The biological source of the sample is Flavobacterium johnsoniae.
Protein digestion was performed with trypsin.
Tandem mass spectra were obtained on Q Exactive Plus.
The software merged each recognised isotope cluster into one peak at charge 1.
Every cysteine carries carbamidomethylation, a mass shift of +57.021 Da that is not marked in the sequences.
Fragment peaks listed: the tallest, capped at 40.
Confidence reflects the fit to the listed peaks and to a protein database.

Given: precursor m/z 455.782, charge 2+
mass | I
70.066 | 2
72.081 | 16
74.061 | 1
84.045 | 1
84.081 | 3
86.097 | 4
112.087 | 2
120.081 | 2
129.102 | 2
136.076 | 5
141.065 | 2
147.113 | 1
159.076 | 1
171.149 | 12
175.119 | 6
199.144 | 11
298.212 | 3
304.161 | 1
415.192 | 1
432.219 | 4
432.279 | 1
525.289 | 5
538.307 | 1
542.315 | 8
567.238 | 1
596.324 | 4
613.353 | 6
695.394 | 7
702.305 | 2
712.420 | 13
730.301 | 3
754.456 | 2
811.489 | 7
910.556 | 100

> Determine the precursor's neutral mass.
Computed: 909.549 Da. Method: (m/z − 1.00728) × 2.

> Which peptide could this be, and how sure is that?
1) VVVAPNRR	firm, 99%

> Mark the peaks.
- 70.066: imm P
- 72.081: imm V
- 112.087: imm R-NH3
- 171.149: a2
- 175.119: y1
- 199.144: b2
- 298.212: b3
- 525.289: y4-NH3
- 542.315: y4
- 596.324: y5-NH3
- 613.353: y5
- 695.394: y6-NH3
- 712.420: y6
- 811.489: y7
- 910.556: parent

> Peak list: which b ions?
b2 and b3.

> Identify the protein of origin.
Dipeptidyl aminopeptidase/acylaminoacyl peptidase (SAMN05444388_111135, A0A1M5THK4), residues 436 to 443 (other genes whose proteins hold it: 1).

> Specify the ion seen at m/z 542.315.
m/z 542.315 corresponds to y4, i.e. the last 4 residues (PNRR), charge 1+.

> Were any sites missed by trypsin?
The count is 1, after R7.